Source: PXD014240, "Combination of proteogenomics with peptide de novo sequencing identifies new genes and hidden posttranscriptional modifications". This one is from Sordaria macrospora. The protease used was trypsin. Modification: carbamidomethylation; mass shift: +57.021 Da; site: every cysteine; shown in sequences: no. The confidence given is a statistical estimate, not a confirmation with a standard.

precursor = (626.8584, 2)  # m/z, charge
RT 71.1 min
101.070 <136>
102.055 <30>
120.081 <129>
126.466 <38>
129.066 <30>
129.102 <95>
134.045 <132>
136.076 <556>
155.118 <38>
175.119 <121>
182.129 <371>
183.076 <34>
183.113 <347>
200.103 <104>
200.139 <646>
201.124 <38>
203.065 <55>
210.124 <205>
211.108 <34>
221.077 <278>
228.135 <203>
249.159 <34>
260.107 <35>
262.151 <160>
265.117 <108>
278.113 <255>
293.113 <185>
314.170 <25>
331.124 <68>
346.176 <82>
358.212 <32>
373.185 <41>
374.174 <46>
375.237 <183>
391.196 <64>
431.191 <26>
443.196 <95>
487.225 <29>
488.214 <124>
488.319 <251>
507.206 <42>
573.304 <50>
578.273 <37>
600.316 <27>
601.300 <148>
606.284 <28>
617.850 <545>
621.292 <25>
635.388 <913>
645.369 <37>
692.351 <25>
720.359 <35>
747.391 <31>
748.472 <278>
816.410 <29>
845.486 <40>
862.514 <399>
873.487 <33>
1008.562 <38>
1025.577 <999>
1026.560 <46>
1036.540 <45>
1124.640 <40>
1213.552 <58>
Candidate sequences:
* QVYNIFLLSR [0.99]
Molecular formula: C59H93N15O15 | Calculated monoisotopic mass: 1251.6976 Da | Share of listed intensity explained: 74% | Cleavages seen: 9 of 9 | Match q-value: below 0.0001 | Protein: SEC7 domain-containing protein (SMACR_09048, A0A8S8ZE57) | Position in protein: 154-163 | Organism: Sordaria macrospora | Neutral mass: 1251.702 Da
Fragment ions:
175.119,y1+
262.151,y2+
375.237,y3+
488.319,y4+
635.388,y5+
748.472,y6+
862.514,y7+
1025.577,y8+
1124.640,y9+
228.135,b2+
391.196,b3+
358.212,y3-NH3+
845.486,y7-NH3+
210.124,b2-H2O+
211.108,b2-NH3+
373.185,b3-H2O+
374.174,b3-NH3+
487.225,b4-H2O+
488.214,b4-NH3+
600.316,b5-H2O+
601.300,b5-NH3+
101.070,a1+
200.139,a2+
617.850,precursor-H2O++
183.113,int LS-H2O
201.124,int LS
278.113,int YN
120.081,Imm-F
136.076,Imm-Y